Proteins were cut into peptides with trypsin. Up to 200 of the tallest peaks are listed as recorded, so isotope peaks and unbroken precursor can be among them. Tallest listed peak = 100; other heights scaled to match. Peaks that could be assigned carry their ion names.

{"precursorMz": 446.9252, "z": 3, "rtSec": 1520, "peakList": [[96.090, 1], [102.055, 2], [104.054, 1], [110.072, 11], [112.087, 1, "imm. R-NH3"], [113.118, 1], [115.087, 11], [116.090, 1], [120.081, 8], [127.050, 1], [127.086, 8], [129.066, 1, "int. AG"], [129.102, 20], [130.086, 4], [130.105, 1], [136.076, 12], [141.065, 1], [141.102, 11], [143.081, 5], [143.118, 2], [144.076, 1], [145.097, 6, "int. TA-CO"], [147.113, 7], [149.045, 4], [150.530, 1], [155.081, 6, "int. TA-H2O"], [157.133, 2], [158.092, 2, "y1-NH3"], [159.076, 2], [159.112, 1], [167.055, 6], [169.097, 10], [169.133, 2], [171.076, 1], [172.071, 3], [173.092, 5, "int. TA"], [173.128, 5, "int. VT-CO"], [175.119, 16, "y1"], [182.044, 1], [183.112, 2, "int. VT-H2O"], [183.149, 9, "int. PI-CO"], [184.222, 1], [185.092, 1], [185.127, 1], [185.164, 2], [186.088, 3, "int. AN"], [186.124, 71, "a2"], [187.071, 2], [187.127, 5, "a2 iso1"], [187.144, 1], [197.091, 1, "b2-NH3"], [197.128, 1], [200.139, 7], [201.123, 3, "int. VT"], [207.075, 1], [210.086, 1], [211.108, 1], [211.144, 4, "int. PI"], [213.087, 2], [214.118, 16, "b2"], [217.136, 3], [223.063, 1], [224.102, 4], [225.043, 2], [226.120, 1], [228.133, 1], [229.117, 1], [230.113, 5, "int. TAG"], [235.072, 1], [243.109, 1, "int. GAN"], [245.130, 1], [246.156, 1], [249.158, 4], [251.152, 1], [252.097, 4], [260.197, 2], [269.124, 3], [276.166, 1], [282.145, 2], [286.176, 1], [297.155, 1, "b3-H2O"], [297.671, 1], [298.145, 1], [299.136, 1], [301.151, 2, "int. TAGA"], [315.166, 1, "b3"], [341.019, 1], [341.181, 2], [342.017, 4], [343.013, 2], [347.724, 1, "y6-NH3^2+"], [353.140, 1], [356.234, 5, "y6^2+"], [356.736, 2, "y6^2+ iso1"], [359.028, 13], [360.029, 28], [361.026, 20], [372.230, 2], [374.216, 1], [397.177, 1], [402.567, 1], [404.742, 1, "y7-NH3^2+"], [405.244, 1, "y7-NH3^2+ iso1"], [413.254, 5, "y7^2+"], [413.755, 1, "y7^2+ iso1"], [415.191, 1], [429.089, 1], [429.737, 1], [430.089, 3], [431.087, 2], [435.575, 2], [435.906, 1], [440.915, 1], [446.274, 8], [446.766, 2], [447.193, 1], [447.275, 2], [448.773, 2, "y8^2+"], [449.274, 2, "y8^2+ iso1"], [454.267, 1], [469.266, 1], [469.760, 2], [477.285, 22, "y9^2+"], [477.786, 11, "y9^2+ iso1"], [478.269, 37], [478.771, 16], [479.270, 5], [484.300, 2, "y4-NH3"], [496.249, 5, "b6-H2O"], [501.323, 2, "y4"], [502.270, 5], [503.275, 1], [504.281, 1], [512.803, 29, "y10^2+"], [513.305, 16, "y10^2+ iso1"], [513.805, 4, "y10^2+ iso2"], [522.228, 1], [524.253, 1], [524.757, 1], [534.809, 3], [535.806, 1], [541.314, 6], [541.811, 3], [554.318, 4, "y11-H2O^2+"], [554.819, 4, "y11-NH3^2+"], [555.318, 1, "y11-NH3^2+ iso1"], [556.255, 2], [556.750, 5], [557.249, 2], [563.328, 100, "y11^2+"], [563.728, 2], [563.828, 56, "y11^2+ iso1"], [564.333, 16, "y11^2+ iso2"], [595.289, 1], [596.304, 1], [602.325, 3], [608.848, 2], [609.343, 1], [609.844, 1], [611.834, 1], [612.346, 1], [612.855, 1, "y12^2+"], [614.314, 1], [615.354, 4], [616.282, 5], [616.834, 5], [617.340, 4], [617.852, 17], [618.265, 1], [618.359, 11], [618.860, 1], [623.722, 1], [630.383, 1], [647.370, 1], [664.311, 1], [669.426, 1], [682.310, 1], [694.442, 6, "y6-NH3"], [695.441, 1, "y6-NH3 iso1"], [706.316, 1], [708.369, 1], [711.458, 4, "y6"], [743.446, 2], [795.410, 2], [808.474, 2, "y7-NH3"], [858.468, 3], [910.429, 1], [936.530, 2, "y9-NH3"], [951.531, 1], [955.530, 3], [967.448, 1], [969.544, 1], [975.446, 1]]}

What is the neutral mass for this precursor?
Neutral mass = 3 × (m/z − 1.00728) = 1337.754 Da.

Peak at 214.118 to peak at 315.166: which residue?
Gap 101.048: threonine (T), residue mass 101.048.

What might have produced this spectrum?
NVTAGANPIGIRR, probability 99%

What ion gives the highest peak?
At m/z 563.328 the ion is y11^2+, which denotes the last 11 residues (TAGANPIGIRR), charge 2+.

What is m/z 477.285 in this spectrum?
m/z 477.285 is y9^2+: the last 9 residues (GANPIGIRR), charge 2+.

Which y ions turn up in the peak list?
y1, y4, y6, y7, y8, y9, y10, y11 and y12.

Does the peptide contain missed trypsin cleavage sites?
n = 1; after R12.